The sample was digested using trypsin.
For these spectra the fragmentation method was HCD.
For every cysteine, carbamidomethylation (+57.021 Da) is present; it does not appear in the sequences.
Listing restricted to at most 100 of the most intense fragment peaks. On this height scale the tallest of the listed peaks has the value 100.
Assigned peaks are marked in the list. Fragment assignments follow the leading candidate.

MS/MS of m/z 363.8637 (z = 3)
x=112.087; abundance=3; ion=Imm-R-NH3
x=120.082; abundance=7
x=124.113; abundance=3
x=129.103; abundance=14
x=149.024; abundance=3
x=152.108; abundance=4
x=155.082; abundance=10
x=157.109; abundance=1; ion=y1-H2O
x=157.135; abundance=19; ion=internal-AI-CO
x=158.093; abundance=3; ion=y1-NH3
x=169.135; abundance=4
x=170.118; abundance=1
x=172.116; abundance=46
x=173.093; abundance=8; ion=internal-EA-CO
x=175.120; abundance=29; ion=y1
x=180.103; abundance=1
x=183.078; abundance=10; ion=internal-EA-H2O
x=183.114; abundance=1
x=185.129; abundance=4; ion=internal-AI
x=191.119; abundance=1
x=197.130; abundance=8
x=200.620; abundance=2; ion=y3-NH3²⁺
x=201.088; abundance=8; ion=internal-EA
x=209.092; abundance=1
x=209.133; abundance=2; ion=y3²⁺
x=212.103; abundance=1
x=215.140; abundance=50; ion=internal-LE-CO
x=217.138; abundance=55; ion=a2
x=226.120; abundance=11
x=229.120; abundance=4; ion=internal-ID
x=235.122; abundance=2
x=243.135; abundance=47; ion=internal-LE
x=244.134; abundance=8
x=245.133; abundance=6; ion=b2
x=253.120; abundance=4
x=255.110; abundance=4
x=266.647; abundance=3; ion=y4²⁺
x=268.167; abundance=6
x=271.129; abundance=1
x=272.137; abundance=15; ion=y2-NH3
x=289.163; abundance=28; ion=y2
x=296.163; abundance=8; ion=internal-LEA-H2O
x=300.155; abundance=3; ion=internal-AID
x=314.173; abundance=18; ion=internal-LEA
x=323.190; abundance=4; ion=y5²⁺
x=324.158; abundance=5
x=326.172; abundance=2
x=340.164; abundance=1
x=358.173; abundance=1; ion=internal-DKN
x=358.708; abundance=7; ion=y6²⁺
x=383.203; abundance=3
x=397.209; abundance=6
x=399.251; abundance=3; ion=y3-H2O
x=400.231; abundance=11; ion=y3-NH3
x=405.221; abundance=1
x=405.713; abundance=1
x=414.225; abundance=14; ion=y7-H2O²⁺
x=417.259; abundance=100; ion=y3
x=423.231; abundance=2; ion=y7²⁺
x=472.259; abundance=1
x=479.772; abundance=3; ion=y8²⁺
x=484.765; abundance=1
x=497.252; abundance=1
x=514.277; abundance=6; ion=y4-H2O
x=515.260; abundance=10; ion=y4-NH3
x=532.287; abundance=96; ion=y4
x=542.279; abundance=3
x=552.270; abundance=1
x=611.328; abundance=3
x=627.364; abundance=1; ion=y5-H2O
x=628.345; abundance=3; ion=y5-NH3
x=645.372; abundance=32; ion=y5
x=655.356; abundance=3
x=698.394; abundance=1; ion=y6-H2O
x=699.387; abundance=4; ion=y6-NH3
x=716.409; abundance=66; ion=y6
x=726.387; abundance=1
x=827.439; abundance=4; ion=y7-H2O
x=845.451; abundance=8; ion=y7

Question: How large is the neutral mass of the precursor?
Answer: 1088.569 Da, i.e. (m/z − 1.00728) × 3.

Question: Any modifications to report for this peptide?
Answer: No modification to report.

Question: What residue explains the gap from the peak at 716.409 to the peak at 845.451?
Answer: Here the gap is 129.042, a match for glutamate (E) with its residue mass of 129.043.

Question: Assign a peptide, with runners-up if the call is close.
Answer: MLEAIDKNR
ID confidence: confident

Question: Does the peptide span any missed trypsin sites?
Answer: Yes; the enzyme missed 1, after K7.